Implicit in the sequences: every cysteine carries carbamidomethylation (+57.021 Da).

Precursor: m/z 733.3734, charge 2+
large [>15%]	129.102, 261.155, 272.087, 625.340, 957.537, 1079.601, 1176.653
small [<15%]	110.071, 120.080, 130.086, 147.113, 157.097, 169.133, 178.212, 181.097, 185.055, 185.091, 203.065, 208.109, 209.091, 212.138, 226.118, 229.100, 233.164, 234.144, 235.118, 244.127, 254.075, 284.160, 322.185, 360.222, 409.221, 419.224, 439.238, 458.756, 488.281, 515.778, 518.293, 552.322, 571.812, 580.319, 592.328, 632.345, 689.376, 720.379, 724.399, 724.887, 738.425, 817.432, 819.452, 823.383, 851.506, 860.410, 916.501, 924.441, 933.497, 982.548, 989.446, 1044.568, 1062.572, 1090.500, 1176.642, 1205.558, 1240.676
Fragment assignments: 110.071 immonium H; 129.102 y1-H2O; 130.086 y1-NH3; 147.113 y1; 157.097 internal SP-CO; 185.055 b2-H2O; 185.091 internal SP; 203.065 b2; 229.100 internal PM; 244.127 y2-NH3; 261.155 y2; 272.087 b3-H2O; 360.222 y3; 439.238 internal PPML; 488.281 y4; 552.322 internal PPMLL; 580.319 y10-NH3^2; 592.328 internal PMLLH; 625.340 y5; 632.345 y11^2; 689.376 internal PPMLLH; 720.379 internal PMLLHQ; 738.425 y6; 851.506 y7; 982.548 y8; 1062.572 y9-NH3; 1079.601 y9; 1176.653 y10
What it could be:
1. DSSPPMLLHQVNK, probable, 90%
Precursor error: -4.9 ppm
Share of listed intensity explained: 65%
Bonds covered: 11 of 12
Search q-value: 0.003

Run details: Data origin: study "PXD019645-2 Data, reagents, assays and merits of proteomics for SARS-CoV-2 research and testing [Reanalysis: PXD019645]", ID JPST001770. The protease here was trypsin. MS/MS acquired on Orbitrap Fusion Lumos.